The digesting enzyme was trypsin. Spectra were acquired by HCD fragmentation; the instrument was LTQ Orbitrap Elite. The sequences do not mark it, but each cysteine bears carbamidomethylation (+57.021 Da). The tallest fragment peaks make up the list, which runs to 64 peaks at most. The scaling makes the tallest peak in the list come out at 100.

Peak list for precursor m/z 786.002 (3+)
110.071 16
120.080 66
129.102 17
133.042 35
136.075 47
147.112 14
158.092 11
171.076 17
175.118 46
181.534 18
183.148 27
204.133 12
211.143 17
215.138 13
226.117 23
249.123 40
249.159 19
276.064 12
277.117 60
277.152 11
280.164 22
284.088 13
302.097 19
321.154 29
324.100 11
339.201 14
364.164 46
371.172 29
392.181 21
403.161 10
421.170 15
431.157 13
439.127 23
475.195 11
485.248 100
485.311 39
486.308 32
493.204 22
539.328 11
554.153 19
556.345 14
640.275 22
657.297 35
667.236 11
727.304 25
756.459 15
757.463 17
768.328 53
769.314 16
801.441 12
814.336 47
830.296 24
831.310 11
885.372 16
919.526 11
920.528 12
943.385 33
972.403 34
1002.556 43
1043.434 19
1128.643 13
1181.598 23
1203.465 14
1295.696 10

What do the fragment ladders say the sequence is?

With a charge of 3+, the precursor at m/z 786.002 amounts to 2354.984 Da as a neutral molecule.

We read the y series from the C-terminus, starting from water plus a proton (19.018):
y1 147.112: +128.094 = K
y2 204.133: +57.021 = G
y3 364.164: +160.031 = C(+57.02)
y4 493.204: +129.040 = E
y5 640.275: +147.071 = F
y6 727.304: +87.029 = S
y7 814.336: +87.032 = S
y8 885.372: +71.036 = A
y9 972.403: +87.031 = S
y10 1043.434: +71.031 = A
y11 1203.465: +160.031 = C(+57.02)
What remains between the final y ion and the whole peptide (MH+)? 1152.53 = a stretch that the mass alone does not identify

b series (read from the N-terminus; start 1.007, a proton):
b2 277.152: +276.145 = perhaps L/I + Y (order unknown)
b3 392.181: +115.029 = D
b 830.296: +438.115 = a stretch that the mass alone does not identify
b 943.385: +113.089 = L/I

From b 943.385, y 1203.465 and the neutral mass: 210.15 = perhaps L/I + P (order unknown)

Sequence with mass gaps: <gap 276.145>D<gap 438.115>L<gap 210.15>CASASSFECGK. L stands for leucine or isoleucine, which have the same mass.

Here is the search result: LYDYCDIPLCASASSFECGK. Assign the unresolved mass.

276.145 = LY (calculated 276.147)
438.115 = YC(cam)D (calculated 438.121)
210.15 = PL (calculated 210.137)
The whole peptide comes to 2354.986 Da, against 2354.984 measured.

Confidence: firm
Ions assigned: 120.080 is immonium F; 814.336 is y7; 136.075 is immonium Y; 364.164 is y3; 133.042 is immonium C(cam); 972.403 is y9; 943.385 is b7; 371.172 is internal-PLC; 727.304 is y6; 830.296 is b6; 439.127 is internal-DYC; 493.204 is y4; 640.275 is y5; 392.181 is b3; 249.159 is a2; 554.153 is internal-DYCD; 1043.434 is y10; 129.102 is y1-H2O; 885.372 is y8; 1203.465 is y11; 147.112 is y1; 204.133 is y2; 475.195 is y4-H2O; 277.152 is b2